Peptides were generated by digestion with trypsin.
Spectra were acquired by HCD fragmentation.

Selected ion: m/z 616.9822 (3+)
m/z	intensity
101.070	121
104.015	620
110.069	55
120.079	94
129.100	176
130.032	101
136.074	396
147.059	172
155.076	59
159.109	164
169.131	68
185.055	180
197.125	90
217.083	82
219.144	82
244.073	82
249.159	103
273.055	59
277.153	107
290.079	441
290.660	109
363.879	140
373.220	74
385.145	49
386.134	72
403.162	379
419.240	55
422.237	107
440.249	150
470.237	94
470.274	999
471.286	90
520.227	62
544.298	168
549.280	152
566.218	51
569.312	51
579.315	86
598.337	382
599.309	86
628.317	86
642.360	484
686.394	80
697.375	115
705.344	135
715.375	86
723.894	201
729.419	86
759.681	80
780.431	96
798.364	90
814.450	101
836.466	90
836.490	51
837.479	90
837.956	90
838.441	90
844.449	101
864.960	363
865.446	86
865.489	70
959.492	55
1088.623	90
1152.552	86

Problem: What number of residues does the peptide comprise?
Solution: It has 15 residues.

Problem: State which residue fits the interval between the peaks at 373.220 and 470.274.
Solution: The observed gap, 97.054, agrees with the residue mass of proline (P), 97.053.

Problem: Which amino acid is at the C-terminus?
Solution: It is arginine (R).

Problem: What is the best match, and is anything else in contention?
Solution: C[Propionamide]DLYPVKDFVQPPTR [90%]

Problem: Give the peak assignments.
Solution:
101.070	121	imm. Q
104.015	620	unknown
110.069	55	unknown
120.079	94	imm. F
129.100	176	unknown
130.032	101	unknown
136.074	396	imm. Y
147.059	172	a1
155.076	59	unknown
159.109	164	unknown
169.131	68	unknown
185.055	180	unknown
197.125	90	unknown
217.083	82	unknown
219.144	82	unknown
244.073	82	unknown
249.159	103	int. LY-CO
273.055	59	unknown
277.153	107	int. LY
290.079	441	b2
290.660	109	y5-H2O²⁺
363.879	140	unknown
373.220	74	y3
385.145	49	unknown
386.134	72	unknown
403.162	379	b3
419.240	55	unknown
422.237	107	int. VQPP
440.249	150	int. PVKD
470.237	94	unknown
470.274	999	y4
471.286	90	unknown
520.227	62	unknown
544.298	168	y9²⁺
549.280	152	unknown
566.218	51	b4
569.312	51	unknown
579.315	86	unknown
598.337	382	y5
599.309	86	unknown
628.317	86	unknown
642.360	484	y11²⁺
686.394	80	unknown
697.375	115	unknown
705.344	135	unknown
715.375	86	y12-NH3²⁺
723.894	201	y12²⁺
729.419	86	unknown
759.681	80	unknown
780.431	96	y13²⁺
798.364	90	unknown
814.450	101	unknown
836.466	90	unknown
836.490	51	unknown
837.479	90	unknown
837.956	90	y14²⁺
838.441	90	unknown
844.449	101	unknown
864.960	363	unknown
865.446	86	unknown
865.489	70	unknown
959.492	55	y8
1088.623	90	unknown
1152.552	86	b9

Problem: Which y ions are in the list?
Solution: y3, y4, y5, y8, y9, y11, y12, y13 and y14.